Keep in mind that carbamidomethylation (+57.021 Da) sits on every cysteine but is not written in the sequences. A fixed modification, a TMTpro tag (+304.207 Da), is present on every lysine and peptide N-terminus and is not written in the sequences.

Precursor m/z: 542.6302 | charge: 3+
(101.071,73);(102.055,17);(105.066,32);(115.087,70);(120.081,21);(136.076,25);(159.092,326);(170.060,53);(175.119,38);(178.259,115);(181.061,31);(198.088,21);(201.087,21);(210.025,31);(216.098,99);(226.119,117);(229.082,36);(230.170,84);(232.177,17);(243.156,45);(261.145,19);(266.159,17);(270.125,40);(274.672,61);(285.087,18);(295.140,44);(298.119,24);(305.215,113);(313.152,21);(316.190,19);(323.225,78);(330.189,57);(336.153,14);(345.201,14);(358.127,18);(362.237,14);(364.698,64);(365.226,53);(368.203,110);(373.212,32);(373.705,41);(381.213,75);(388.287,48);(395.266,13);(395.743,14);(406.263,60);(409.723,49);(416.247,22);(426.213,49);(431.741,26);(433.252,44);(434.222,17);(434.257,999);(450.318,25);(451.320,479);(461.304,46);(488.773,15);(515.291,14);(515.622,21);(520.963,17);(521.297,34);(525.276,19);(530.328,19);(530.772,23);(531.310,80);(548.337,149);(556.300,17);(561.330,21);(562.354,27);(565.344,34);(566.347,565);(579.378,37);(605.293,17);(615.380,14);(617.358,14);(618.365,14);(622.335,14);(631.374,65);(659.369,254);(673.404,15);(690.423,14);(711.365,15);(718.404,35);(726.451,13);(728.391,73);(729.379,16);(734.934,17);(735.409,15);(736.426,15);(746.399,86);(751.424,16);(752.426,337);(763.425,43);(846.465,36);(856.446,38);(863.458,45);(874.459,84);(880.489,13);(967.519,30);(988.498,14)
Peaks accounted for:
m/z 451.320: y1
m/z 566.347: y2
m/z 752.426: y3
m/z 880.489: y4
m/z 967.519: y5
m/z 434.257: b1
m/z 531.310: b2
m/z 659.369: b3
m/z 746.399: b4
m/z 874.459: b5
m/z 548.337: y2-H2O
m/z 274.672: y2-H2O++
m/z 368.203: y3-NH3++
m/z 863.458: y4-NH3
m/z 431.741: y4-H2O++
m/z 728.391: b4-H2O
m/z 729.379: b4-NH3
m/z 856.446: b5-H2O
m/z 406.263: a1
m/z 631.374: a3
m/z 718.404: a4
m/z 846.465: a5
m/z 198.088: int QS-H2O
m/z 216.098: int QS
m/z 226.119: int PQ
m/z 295.140: int PQS-H2O
m/z 313.152: int PQS
m/z 101.071: imm Q
m/z 102.055: imm E
m/z 159.092: imm W
m/z 305.215: intact tag
Candidates:
* EPQSQWDK (99%)
Elemental formula: C60[13C]14H114N14[15N]4O22 | Matched intensity: 68% | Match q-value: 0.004 | Source protein: Apolipoprotein A-I (Apoa1, Q00623) | Position in protein: 26-33 | Organism: Mus musculus | Observed mass: 1624.869 Da | Order not fixed by the main ion series: none

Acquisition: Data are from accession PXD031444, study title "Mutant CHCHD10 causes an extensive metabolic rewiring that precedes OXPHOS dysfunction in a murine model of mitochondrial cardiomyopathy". Taxonomy: Mus musculus. Recorded for this sample: material: heart. Cleaved with trypsin. Peptides were fragmented with HCD and the spectra were recorded on Orbitrap Fusion Lumos.